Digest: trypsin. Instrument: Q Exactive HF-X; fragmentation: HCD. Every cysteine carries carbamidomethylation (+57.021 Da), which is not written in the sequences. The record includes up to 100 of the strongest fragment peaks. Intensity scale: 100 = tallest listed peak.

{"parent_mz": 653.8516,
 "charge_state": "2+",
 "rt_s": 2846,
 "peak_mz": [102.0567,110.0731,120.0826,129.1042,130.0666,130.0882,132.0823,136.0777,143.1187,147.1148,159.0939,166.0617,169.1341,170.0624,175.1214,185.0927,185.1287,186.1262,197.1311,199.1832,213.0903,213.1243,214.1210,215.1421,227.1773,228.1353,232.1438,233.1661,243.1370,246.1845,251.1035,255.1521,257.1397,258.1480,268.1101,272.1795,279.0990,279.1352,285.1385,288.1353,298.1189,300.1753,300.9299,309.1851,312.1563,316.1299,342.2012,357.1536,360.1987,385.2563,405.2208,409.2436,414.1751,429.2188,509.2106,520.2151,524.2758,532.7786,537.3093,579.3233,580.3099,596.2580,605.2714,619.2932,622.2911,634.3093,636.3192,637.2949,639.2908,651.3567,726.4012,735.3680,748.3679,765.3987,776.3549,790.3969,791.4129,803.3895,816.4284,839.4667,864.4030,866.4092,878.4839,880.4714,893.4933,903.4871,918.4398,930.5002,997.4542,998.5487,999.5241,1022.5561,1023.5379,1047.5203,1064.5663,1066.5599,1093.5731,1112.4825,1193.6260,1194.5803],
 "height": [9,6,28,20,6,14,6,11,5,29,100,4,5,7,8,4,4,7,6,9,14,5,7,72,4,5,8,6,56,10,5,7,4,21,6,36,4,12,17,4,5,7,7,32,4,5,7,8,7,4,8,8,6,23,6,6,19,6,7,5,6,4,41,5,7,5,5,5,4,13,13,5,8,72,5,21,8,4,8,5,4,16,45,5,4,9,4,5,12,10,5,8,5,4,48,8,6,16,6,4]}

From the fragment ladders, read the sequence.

From precursor m/z 653.8516 and charge 2+, the neutral mass comes to 1305.689 Da.

y series read C-terminus first; origin at water plus a proton (19.018):
y1 147.1148: +128.0970 = K
y2 246.1845: +99.0697 = V
y4 537.3093: +291.1248 = tentatively Q + Y, order unknown
y5 651.3567: +114.0474 = N
y6 765.3987: +114.0420 = N
y7 878.4839: +113.0852 = L/I
y8 1064.5663: +186.0824 = W
Intact peptide (MH+) less the final y ion: 242.13 = tentatively E + L/I, or K + N, order unknown

b series, read from the N-terminus, starting from a proton (1.007):
b2 243.1370: +242.1297 = tentatively E + L/I, or K + N, order unknown
b3 429.2188: +186.0818 = W

Sequence with mass gaps: [242.1297 Da]WLNN[291.1248 Da]VK. Read L as L or I.

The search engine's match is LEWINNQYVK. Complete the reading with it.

242.1297 Da is LE, whose residues add up to 242.127.
291.1248 Da is QY, whose residues add up to 291.122.
Whole peptide: calculated 1305.672 Da, measured 1305.689.

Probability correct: 99%
Peak labels: imm E at 102.06, y1-18 at 129.10, y1-17 at 130.09, imm Y at 136.08, y1 at 147.11, imm W at 159.09, a2 at 215.14, internal-IN at 228.14, b2 at 243.14, y2 at 246.18, internal-WI-28 at 272.18, internal-WI at 300.18, internal-NNQ at 357.15, b3 at 429.22, y8-17^2 at 524.28, y4 at 537.31, y5 at 651.36, y6-17 at 748.37, y6 at 765.40, y7 at 878.48, y8 at 1064.57